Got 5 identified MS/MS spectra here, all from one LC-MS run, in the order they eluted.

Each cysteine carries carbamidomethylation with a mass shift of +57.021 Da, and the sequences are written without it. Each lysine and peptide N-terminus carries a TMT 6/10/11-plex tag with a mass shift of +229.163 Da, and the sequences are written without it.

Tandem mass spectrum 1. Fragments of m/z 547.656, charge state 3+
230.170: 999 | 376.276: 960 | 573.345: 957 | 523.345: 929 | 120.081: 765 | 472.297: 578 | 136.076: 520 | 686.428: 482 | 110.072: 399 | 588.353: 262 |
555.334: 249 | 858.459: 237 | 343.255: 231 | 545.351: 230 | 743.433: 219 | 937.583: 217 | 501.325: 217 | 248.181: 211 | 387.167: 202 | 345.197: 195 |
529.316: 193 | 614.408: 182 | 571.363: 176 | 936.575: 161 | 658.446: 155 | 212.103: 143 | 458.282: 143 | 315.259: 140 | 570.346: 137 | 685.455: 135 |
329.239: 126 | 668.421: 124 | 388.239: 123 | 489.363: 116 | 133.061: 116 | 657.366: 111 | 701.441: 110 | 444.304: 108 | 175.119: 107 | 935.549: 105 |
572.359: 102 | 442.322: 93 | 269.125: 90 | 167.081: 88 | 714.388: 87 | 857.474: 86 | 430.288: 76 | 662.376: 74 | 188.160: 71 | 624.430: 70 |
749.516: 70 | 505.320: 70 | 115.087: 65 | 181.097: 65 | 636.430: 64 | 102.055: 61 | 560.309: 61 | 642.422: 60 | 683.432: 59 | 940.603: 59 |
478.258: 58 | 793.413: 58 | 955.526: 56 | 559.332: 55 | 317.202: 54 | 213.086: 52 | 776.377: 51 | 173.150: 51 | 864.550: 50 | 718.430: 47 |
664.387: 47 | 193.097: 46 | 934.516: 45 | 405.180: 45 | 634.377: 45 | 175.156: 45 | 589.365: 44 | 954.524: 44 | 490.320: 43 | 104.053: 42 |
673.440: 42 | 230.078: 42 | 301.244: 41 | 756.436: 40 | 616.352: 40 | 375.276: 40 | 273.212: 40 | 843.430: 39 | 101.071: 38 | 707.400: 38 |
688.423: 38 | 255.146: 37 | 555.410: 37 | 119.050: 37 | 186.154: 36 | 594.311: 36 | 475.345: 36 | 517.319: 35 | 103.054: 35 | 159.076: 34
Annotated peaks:
| m/z | ion |
|---|---|
| 101.07 | Imm-Q |
| 102.06 | Imm-E |
| 175.12 | y(1) |
| 230.17 | cleaved tag |
| 388.24 | b(2) |
| 501.33 | b(3) |
| 560.31 | y(5) |
| 614.41 | b(4) |
| 657.37 | y(6) |
| 714.39 | y(7) |
| 843.43 | y(8) |
Best hit: GTLLALEGPGLSQR (highly likely, 90%)
Mods: only the fixed ones
Molecular formula: C69[13C]4H126N19[15N]O22
Backbone bonds with an ion: 8 of 13
Probably mixed in: IETIPNGYFK [z=3] - y(1) 376.28, b(2) 472.30, y(2) 523.35, b(3) 573.35, b(4) 686.43, y(4) 743.43, y(5) 857.47, y(6) 954.52

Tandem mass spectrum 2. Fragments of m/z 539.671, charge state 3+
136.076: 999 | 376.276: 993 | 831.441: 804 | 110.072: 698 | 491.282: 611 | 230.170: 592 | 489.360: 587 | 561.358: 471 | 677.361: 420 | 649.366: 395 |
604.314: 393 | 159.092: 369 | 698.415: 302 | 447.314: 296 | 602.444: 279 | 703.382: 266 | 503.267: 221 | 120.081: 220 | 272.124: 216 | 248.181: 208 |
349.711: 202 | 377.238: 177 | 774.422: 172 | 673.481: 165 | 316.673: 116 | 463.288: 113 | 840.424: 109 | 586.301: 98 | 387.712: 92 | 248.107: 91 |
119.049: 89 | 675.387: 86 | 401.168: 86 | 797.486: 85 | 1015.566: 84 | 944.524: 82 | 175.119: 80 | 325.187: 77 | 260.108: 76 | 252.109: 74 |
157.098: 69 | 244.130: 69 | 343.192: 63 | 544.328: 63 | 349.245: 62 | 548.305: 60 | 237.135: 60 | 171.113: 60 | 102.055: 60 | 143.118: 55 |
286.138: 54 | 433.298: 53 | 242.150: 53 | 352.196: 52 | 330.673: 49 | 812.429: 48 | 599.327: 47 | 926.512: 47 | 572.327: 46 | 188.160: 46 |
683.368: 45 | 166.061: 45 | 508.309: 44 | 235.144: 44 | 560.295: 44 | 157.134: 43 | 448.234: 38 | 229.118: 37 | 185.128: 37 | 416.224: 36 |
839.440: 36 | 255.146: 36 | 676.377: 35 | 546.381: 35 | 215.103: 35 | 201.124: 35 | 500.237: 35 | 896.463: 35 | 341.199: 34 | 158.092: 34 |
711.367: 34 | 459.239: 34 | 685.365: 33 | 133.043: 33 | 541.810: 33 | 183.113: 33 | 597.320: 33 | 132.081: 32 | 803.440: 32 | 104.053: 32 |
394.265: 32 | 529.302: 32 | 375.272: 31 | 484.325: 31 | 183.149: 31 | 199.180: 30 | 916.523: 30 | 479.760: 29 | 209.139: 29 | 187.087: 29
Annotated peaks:
| m/z | ion |
|---|---|
| 230.17 | cleaved tag |
| 242.15 | AGL internal |
| 376.28 | y(1) |
| 489.36 | y(2) |
| 503.27 | b(3) |
| 586.30 | b(4)-H2O |
| 602.44 | y(3) |
| 604.31 | b(4) |
| 673.48 | y(4) |
| 675.39 | a(5) |
| 703.38 | b(5) |
| 774.42 | b(6) |
| 831.44 | b(7) |
| 926.51 | b(8)-H2O |
| 944.52 | b(8) |
| 1015.57 | b(9) |
Best hit: GTDTVAGLALIK (almost certain, 99%)
Mods: only the fixed ones
Molecular formula: C67[13C]8H131N15[15N]2O21
Backbone bonds with an ion: 9 of 11

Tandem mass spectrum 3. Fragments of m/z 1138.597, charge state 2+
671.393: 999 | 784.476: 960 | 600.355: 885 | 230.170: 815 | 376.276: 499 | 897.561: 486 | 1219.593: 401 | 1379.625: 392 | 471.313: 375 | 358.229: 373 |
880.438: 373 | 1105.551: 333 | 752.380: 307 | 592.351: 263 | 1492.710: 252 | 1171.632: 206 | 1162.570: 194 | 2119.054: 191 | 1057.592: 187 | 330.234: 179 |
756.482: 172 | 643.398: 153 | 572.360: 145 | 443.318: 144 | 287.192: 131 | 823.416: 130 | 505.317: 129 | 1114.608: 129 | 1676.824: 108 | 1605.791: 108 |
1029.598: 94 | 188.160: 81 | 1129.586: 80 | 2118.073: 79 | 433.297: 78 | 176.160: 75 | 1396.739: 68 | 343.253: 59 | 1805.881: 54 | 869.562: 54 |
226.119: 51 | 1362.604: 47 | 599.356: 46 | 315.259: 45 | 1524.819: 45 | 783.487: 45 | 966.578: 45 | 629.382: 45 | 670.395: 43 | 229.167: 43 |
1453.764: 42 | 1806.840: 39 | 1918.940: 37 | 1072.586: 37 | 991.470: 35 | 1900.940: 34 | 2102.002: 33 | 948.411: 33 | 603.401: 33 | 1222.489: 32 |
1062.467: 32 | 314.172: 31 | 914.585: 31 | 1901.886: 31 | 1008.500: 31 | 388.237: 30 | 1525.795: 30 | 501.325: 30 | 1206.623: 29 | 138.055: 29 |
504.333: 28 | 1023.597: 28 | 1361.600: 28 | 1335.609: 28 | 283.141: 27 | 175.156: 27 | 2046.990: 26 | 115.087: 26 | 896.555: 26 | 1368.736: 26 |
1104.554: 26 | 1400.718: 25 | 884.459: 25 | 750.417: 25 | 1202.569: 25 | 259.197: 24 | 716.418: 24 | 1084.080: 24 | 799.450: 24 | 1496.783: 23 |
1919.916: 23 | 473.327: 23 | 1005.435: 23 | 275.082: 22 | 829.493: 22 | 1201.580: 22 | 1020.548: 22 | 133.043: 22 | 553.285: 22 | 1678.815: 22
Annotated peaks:
| m/z | ion |
|---|---|
| 133.04 | Imm-C(cam) |
| 226.12 | PQ internal |
| 230.17 | cleaved tag |
| 259.20 | a(1) |
| 275.08 | CGG internal |
| 283.14 | GPQ internal |
| 287.19 | b(1) |
| 314.17 | ALE internal |
| 330.23 | a(2) |
| 358.23 | b(2) |
| 376.28 | y(1) |
| 443.32 | a(3) |
| 471.31 | b(3) |
| 505.32 | y(2) |
| 572.36 | a(4) |
| 592.35 | y(3) |
| 600.36 | b(4) |
| 643.40 | a(5) |
| 671.39 | b(5) |
| 752.38 | y(4) |
| 756.48 | a(6) |
| 784.48 | b(6) |
| 823.42 | y(5) |
| 869.56 | a(7) |
| 880.44 | y(6) |
| 897.56 | b(7) |
| 991.47 | y(7)-NH3 |
| 1008.50 | y(7) |
| 1029.60 | a(8) |
| 1057.59 | b(8) |
| 1105.55 | y(8) |
| 1114.61 | b(9) |
| 1129.59 | parent-H2O 2+ |
| 1162.57 | y(9) |
| 1171.63 | b(10) |
| 1201.58 | y(10)-H2O |
| 1202.57 | y(10)-NH3 |
| 1219.59 | y(10) |
| 1362.60 | y(11)-NH3 |
| 1379.63 | y(11) |
| 1396.74 | b(12) |
| 1453.76 | b(13) |
| 1492.71 | y(12) |
| 1605.79 | y(13) |
| 1676.82 | y(14) |
| 1805.88 | y(15) |
| 1918.94 | y(16) |
Best hit: GALEALLCGGPQGACSEK (almost certain, 99%)
Mods: only the fixed ones
Molecular formula: C90[13C]8H164N24[15N]2O31S2
Backbone bonds with an ion: 17 of 17

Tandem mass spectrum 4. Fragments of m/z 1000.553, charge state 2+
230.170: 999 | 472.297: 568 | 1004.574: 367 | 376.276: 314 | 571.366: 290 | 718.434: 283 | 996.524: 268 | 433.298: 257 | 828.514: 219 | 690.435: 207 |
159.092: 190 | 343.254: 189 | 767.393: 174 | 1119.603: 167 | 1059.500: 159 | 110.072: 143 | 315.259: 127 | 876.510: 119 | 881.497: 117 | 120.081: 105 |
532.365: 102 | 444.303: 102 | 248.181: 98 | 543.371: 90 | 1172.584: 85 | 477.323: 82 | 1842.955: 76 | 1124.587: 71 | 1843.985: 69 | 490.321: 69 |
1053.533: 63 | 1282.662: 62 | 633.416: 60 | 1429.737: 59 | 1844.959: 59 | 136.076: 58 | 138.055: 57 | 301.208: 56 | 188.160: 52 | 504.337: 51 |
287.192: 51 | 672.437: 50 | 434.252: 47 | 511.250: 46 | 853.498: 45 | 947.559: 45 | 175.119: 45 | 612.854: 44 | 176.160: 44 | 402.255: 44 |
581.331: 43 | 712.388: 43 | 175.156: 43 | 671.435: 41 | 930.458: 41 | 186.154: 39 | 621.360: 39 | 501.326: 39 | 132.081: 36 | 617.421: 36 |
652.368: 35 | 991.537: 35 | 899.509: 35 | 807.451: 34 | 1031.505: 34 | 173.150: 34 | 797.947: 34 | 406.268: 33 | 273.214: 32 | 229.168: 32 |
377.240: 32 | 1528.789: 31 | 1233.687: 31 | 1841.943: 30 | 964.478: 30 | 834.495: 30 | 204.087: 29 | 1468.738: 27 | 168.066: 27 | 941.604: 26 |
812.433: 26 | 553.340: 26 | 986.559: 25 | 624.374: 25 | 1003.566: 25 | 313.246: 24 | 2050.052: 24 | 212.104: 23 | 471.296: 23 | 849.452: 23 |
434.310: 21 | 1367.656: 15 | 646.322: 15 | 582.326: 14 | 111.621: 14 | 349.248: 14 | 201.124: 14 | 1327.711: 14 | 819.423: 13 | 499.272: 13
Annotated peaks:
| m/z | ion |
|---|---|
| 120.08 | Imm-F |
| 136.08 | Imm-Y |
| 230.17 | cleaved tag |
| 287.19 | b(1) |
| 376.28 | y(1) |
| 406.27 | a(2) |
| 434.25 | b(2) |
| 471.30 | y(6) 2+ |
| 504.34 | y(2) |
| 553.34 | a(3) |
| 581.33 | b(3) |
| 617.42 | y(3) |
| 624.37 | a(4) |
| 652.37 | b(4) |
| 767.39 | b(5) |
| 828.51 | y(5) |
| 930.46 | b(6) |
| 941.60 | y(6) |
| 991.54 | parent-H2O 2+ |
| 1031.51 | a(7) |
| 1059.50 | b(7) |
| 1172.58 | b(8) |
| 1233.69 | y(8) |
Best hit: GFFADYEIPNLQK (almost certain, 98%)
Mods: only the fixed ones
Molecular formula: C89[13C]8H144N18[15N]2O25
Backbone bonds with an ion: 11 of 12
Probably mixed in: LEVFYNGAWGTVGK [z=2] - y(2) 433.30, b(2) 472.30, y(3) 532.37, b(3) 571.37, y(4) 633.42, y(5) 690.44, b(4) 718.43, y(6) 876.51, b(5) 881.50, y(8) 1004.57

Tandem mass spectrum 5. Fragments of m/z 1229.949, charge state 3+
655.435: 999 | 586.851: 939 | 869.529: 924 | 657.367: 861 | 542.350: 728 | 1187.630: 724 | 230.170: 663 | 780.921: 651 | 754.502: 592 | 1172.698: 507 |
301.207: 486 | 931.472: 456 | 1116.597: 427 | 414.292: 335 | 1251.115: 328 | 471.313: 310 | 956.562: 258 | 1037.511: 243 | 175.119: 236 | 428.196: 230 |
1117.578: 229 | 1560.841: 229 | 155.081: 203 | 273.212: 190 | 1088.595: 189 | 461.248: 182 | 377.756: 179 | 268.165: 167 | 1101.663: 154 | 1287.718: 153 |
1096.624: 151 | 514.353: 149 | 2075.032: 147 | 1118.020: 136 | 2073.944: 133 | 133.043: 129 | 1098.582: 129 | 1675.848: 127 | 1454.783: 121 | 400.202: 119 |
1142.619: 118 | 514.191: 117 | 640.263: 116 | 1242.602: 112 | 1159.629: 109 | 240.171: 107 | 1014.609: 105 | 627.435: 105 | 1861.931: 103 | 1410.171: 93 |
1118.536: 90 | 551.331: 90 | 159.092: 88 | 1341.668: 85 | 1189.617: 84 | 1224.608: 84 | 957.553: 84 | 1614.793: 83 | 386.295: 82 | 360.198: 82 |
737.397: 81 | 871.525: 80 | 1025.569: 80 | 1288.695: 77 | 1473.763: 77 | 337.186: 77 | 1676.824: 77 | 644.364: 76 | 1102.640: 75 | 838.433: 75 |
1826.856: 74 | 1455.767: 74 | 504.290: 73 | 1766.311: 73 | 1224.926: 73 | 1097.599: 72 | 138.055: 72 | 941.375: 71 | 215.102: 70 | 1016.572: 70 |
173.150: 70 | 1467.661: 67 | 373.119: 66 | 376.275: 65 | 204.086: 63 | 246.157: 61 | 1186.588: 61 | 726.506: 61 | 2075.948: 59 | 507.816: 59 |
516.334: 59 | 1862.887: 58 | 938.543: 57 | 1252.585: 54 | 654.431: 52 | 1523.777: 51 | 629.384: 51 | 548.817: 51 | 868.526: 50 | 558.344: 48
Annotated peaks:
| m/z | ion |
|---|---|
| 133.04 | Imm-C(cam) |
| 155.08 | PG internal |
| 159.09 | Imm-W |
| 175.12 | y(1) |
| 215.10 | VD internal |
| 230.17 | cleaved tag |
| 246.16 | y(2) |
| 268.17 | PGL internal |
| 273.21 | a(1) |
| 301.21 | b(1) |
| 360.20 | y(3) |
| 373.12 | CPD internal |
| 386.30 | a(2) |
| 414.29 | b(2) |
| 428.20 | PGLC internal |
| 461.25 | y(4) |
| 471.31 | b(3) |
| 507.82 | y(7) 2+ |
| 514.19 | PDWD internal |
| 514.35 | a(4) |
| 516.33 | ASK internal |
| 542.35 | b(4) |
| 551.33 | y(8) 2+ |
| 586.85 | y(9) 2+ |
| 627.44 | a(5) |
| 644.36 | y(10) 2+ |
| 655.44 | b(5) |
| 657.37 | y(6) |
| 726.51 | a(6) |
| 737.40 | y(11) 2+ |
| 754.50 | b(6) |
| 780.92 | y(12) 2+ |
| 838.43 | y(13) 2+ |
| 869.53 | b(7) |
| 931.47 | y(14) 2+ |
| 938.54 | b(8)-H2O |
| 956.56 | b(8) |
| 1037.51 | y(16) 2+ |
| 1088.60 | a(9) |
| 1098.58 | b(9)-H2O |
| 1101.66 | y(8) |
| 1116.60 | b(9) |
| 1159.63 | a(10) |
| 1172.70 | y(9) |
| 1187.63 | b(10) |
| 1242.60 | y(20)-NH3 2+ |
| 1251.12 | y(20) 2+ |
| 1287.72 | y(10) |
| 1410.17 | y(23) 2+ |
| 1454.78 | b(13) |
| 1467.66 | y(24) 2+ |
| 1560.84 | y(12) |
| 1675.85 | y(13) |
| 1861.93 | y(14) |
Best hit: ALGALVDSCAPGLCPDWDSWDASKPVTNAR (almost certain, 99%)
Mods: only the fixed ones
Molecular formula: C155[13C]8H253N41[15N]2O50S2
Backbone bonds with an ion: 25 of 29

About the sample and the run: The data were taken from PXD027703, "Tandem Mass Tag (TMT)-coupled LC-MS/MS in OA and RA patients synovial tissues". The sample comes from Homo sapiens. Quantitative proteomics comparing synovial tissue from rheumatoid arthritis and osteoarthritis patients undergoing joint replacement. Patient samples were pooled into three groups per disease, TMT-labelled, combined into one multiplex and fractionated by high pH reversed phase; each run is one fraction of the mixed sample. Synovial tissue lysed in SDT buffer (SDS, Tris, DTT), trypsin digestion, TMT labelling, high pH reversed-phase fractionation into fractions, LC-MS/MS on Q Exactive. Sample details: run type: fraction series; material: synovial tissue; mixed groups: rheumatoid arthritis pools and osteoarthritis pools; extract: high pH reversed-phase peptide fraction. Proteolysis was carried out with trypsin. Fragmentation was carried out by HCD, with Q Exactive as the instrument.